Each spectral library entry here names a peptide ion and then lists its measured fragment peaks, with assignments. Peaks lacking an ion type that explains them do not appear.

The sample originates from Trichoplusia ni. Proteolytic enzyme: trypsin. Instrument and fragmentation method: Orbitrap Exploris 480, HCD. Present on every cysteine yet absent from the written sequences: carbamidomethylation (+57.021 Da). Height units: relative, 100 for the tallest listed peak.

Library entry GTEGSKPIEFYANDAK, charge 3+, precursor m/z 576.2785
- 120.081 60 = immonium F
- 129.102 100 = y1-H2O
- 130.086 18 = y1-NH3
- 131.081 27 = a2
- 136.076 59 = immonium Y
- 141.066 22 = b2-H2O
- 147.113 13 = y1
- 159.077 29 = b2
- 200.139 18 = y2-H2O
- 218.150 27 = y2
- 333.177 13 = y3
- 447.218 11 = y4
- 487.256 9 = int PIEF
- 518.257 50 = y5
- 681.321 31 = y6
- 753.380 25 = b8-NH3
- 784.880 12 = y14^2
- 785.386 13 = y14^2+i
- 828.392 23 = y7
- 957.432 19 = y8
- 1046.505 11 = b10
- 1167.567 34 = y10
P(correct): 99%